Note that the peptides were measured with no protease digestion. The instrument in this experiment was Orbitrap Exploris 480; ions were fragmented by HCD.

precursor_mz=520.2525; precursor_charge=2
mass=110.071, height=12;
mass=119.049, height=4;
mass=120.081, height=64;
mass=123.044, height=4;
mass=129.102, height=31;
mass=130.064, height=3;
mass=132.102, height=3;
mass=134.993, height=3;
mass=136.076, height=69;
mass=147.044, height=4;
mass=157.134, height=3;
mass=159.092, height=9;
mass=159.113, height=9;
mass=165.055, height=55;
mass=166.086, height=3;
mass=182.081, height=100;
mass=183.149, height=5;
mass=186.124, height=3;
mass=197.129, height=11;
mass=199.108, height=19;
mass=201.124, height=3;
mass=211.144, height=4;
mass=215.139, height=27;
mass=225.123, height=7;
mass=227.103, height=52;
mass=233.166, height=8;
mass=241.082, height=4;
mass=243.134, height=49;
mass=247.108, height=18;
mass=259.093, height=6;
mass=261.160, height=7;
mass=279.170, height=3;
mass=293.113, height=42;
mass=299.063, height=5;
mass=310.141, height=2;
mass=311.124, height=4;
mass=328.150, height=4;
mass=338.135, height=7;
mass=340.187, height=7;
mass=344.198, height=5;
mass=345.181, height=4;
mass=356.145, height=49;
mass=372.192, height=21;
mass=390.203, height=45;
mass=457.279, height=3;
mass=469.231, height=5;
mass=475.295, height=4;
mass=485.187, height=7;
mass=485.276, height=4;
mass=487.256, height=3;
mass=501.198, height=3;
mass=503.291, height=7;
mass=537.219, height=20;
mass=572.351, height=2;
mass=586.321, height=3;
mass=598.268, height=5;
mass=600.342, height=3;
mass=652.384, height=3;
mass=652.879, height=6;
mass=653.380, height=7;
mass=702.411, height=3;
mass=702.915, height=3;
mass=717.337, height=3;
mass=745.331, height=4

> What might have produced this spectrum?
ELFLPEEY (99%)

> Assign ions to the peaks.
182.081 is y1; 311.124 is y2; 537.219 is y4; 243.134 is b2; 390.203 is b3; 503.291 is b4; 600.342 is b5; 293.113 is y2-H2O; 225.123 is b2-H2O; 372.192 is b3-H2O; 485.276 is b4-H2O; 215.139 is a2; 475.295 is a4; 183.149 is internal-LP-CO; 199.108 is internal-PE-CO; 211.144 is internal-LP; 227.103 is internal-PE; 233.166 is internal-LF-CO; 241.082 is internal-EE-H2O; 259.093 is internal-EE; 261.160 is internal-LF; 338.135 is internal-PEE-H2O; 340.187 is internal-LPE; 356.145 is internal-PEE; 469.231 is internal-LPEE; 487.256 is internal-FLPE; 120.081 is F immonium; 136.076 is Y immonium

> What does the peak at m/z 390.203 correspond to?
m/z 390.203 corresponds to b3, i.e. the first 3 residues (ELF), charge 1+.

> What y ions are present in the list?
y1, y2 and y4.

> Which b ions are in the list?
b2, b3, b4 and b5.